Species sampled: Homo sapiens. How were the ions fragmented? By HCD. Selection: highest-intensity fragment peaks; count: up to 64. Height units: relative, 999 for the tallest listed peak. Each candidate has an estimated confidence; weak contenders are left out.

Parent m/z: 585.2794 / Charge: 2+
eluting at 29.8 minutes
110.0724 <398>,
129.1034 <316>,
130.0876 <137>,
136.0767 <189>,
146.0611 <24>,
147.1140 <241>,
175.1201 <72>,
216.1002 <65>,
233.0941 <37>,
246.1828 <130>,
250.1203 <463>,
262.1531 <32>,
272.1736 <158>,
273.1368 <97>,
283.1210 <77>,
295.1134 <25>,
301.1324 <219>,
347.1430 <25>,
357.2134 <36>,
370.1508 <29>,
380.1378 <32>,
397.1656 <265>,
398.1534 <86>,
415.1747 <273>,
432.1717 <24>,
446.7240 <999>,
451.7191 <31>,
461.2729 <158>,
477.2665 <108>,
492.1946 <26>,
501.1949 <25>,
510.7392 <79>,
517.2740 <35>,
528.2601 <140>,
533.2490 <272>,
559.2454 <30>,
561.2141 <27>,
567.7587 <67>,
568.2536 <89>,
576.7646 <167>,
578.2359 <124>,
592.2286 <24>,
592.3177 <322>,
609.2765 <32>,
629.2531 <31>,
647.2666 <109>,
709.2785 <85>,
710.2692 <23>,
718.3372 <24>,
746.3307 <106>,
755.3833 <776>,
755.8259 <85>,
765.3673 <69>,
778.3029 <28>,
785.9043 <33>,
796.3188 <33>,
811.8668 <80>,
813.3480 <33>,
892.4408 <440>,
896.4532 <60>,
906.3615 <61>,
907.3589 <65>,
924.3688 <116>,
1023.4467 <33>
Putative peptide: NYHYMSQVK
Probability: 99%
Elemental formula: C52H76N14O15S
Theoretical neutral mass: 1168.5335 Da
Error: +9.2 ppm
Organism: Homo sapiens
Neutral mass: 1168.544 Da
Residues whose order the peaks leave open: none
Labelled peaks: 110.0724 = imm H, 129.1034 = y1-H2O, 130.0876 = y1-NH3, 136.0767 = imm Y, 147.1140 = y1, 216.1002 = internal SQ, 246.1828 = y2, 250.1203 = a2, 273.1368 = internal YH-CO, 295.1134 = internal YM, 301.1324 = internal YH, 347.1430 = internal MSQ, 357.2134 = y3-NH3, 397.1656 = b3-H2O, 398.1534 = b3-NH3, 415.1747 = b3, 432.1717 = internal HYM, 446.7240 = y7^2+, 461.2729 = y4, 528.2601 = y8^2+, 561.2141 = b4-NH3, 576.7646 = precursor-NH3^2+, 578.2359 = b4, 592.3177 = y5, 709.2785 = b5, 755.3833 = y6, 778.3029 = b6-H2O, 796.3188 = b6, 892.4408 = y7, 906.3615 = b7-H2O, 907.3589 = b7-NH3, 924.3688 = b7, 1023.4467 = b8